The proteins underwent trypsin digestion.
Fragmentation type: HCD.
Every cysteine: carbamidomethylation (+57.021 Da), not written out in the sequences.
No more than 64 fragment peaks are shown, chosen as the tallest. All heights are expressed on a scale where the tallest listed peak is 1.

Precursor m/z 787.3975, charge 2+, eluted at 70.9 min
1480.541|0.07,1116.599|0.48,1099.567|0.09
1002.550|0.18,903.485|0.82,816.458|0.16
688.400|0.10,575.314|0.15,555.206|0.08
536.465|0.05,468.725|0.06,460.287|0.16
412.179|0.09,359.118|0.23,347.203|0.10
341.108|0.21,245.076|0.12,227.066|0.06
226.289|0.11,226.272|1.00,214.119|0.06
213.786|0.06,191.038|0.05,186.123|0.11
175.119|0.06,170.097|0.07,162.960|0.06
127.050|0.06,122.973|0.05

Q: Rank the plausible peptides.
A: EDNVNVSQIDLTAR
Conf.: 99%
Alternatives: none found

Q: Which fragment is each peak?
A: 175.119: y1, 347.203: y3, 460.287: y4, 575.314: y5, 688.400: y6, 816.458: y7, 903.485: y8, 1002.550: y9, 1116.599: y10, 245.076: b2, 359.118: b3, 1099.567: y10-17, 227.066: b2-18, 341.108: b3-18, 555.206: b5-17, 186.123: internal-NV-28, 214.119: internal-NV

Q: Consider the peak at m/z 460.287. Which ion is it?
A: Peak m/z 460.287 -> y4: the last 4 residues (LTAR), charge 1+.

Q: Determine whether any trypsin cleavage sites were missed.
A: Count: 0.

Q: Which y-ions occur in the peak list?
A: y1, y3, y4, y5, y6, y7, y8, y9 and y10.

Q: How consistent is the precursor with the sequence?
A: Referenced to the computed m/z of 787.3945, the error is +3.9 ppm.